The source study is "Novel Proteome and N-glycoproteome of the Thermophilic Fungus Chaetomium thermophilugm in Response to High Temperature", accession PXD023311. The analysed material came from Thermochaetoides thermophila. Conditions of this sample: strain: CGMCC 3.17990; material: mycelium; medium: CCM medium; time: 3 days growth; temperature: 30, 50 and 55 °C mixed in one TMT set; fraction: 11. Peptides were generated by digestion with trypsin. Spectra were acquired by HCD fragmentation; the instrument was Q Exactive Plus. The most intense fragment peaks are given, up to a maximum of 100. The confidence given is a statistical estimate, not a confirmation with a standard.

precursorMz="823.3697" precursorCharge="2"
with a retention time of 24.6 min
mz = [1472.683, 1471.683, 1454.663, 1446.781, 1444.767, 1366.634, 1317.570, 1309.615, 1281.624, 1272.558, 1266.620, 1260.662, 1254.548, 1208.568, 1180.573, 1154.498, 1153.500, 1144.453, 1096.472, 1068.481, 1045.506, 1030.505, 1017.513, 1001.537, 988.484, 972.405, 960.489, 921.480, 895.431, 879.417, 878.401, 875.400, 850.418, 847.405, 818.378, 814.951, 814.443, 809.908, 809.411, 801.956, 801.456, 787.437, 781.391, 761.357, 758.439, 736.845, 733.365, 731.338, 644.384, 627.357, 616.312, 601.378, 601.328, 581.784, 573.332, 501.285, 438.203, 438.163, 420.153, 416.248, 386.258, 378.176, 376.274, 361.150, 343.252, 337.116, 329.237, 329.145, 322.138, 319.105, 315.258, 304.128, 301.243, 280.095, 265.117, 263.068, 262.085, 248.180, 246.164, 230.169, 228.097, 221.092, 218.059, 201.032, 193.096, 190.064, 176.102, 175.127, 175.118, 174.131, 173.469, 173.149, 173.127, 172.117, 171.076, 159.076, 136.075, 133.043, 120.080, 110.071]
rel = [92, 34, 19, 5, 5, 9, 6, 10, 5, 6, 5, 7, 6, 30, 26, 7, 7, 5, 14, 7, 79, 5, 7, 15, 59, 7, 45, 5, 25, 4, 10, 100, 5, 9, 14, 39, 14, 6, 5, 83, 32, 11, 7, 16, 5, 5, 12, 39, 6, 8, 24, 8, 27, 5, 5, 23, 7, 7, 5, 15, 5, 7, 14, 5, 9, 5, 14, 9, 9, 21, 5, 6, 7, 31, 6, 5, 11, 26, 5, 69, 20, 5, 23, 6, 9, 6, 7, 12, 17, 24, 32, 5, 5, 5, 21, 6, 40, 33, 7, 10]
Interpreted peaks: y2 at 280.095, y3 at 337.116, y4 at 438.163, b1 at 416.248, b3 at 601.328, b4 at 761.357, b5 at 818.378, b6 at 875.400, b7 at 988.484, b8 at 1045.506, b9 at 1208.568, b10 at 1309.615, b11 at 1366.634, y2-H2O at 262.085, y3-H2O at 319.105, y4-H2O at 420.153, a3 at 573.332, a4 at 733.365, a6 at 847.405, a7 at 960.489, a8 at 1017.513, a9 at 1180.573, a10 at 1281.624, internal-GYT-H2O at 304.128, internal-GYT at 322.138, immonium C(cam) at 133.043, immonium Y at 136.075, whole tag at 230.169
Best hit: (tmt)-WGQC(cam)GGIGYTGC(cam)T
Confidence in the match: confident, 99%
Elemental formula: C67[13C]4H105N18[15N]O22S2; Precursor error: +1.3 ppm; Explained intensity: 42%; Backbone bonds with an ion: 10 of 12; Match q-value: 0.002; Measured neutral mass: 1644.725 Da; Cleavage: one end was not made by the enzyme